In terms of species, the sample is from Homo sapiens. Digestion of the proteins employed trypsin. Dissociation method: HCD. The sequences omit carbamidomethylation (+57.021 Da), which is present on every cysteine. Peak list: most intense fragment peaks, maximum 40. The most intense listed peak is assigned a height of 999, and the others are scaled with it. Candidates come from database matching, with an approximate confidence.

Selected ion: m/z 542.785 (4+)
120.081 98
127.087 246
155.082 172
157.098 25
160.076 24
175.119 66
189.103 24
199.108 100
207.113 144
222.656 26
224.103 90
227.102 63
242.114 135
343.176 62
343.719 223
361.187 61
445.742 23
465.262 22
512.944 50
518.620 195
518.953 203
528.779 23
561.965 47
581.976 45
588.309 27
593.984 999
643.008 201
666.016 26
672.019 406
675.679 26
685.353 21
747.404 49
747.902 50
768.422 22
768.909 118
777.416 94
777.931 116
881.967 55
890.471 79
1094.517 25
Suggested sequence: GPSFPEPLREEQDLERLR 0.90
PTMs: none
Calculated monoisotopic mass: 2167.1022 Da
Bond coverage: 8 of 17
Taxon: Homo sapiens
Order not fixed by the main ion series: G1-P2, P5-E6, P7-E11, Q12-D13, L14-E15, R16-L17
Interpreted peaks:
120.081 98 imm(F)
127.087 246 a2
155.082 172 b2
157.098 25 none
160.076 24 none
175.119 66 y1
189.103 24 none
199.108 100 int(PE-28)
207.113 144 none
222.656 26 y3^2+
224.103 90 b3-18
227.102 63 int(PE)
242.114 135 b3
343.176 62 none
343.719 223 y5^2+
361.187 61 none
445.742 23 none
465.262 22 y7^2+
512.944 50 none
518.620 195 y12^3+
518.953 203 y12^3+ M+1
528.779 23 none
561.965 47 none
581.976 45 none
588.309 27 none
593.984 999 y14^3+
643.008 201 y15^3+
666.016 26 none
672.019 406 y16^3+
675.679 26 none
685.353 21 none
747.404 49 none
747.902 50 none
768.422 22 y12-18^2+
768.909 118 y12-17^2+
777.416 94 none
777.931 116 none
881.967 55 y14-17^2+
890.471 79 y14^2+
1094.517 25 none